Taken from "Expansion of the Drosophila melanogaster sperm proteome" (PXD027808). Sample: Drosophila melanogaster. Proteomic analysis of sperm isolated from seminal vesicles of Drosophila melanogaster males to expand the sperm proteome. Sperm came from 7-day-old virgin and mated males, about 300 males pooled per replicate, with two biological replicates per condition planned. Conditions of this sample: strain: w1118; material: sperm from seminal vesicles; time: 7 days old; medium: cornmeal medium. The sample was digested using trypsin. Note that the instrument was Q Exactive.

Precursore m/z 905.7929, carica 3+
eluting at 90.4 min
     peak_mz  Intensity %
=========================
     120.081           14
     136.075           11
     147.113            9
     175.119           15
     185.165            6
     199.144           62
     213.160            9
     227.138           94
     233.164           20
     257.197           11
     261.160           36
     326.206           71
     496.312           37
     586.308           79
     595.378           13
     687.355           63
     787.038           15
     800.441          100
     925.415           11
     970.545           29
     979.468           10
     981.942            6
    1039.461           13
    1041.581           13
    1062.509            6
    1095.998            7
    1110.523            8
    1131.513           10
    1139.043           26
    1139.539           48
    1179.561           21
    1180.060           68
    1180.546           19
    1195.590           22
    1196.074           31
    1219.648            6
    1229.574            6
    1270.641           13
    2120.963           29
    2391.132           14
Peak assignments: 175.119 y(1)+ +R; 586.308 y(5)+; 687.355 y(6)+ +T; 800.441 y(7)+ +L; 970.545 y(9)+ +GI; 1041.581 y(10)+ +A; 1270.641 y(12)+ +ND; 979.468 y(18)++; 2120.963 y(19)+ +Y; 1110.523 y(20)++ +V; 1139.043 y(21)++ +G; 1195.590 y(22)++ +I; 227.138 b(2)+ +[Acetyl]-AL; 326.206 b(3)+ +V; 496.312 b(5)+ +IG; 595.378 b(6)+ +V; 199.144 a(2)+; 185.165 internal-LV-CO; 213.160 internal-LV; 136.075 immonium Y; 1139.539 y(21)++ M+1
Likeliest peptide: [Acetyl]-ALVIGVYADEEDKNDAGILTPAGWR
ID confidence: very likely, 90%
Elemental formula: C121H187N31O40 | Bonds covered: 13 of 24 | Protein: Cytosol aminopeptidase (S-Lap1, Q9VSM6) | Taxon: Drosophila melanogaster | Observed mass: 2714.357 Da | Stretches of unproven order: A1-L2, A8-K13, N14-D15, G17-I18, P21-W24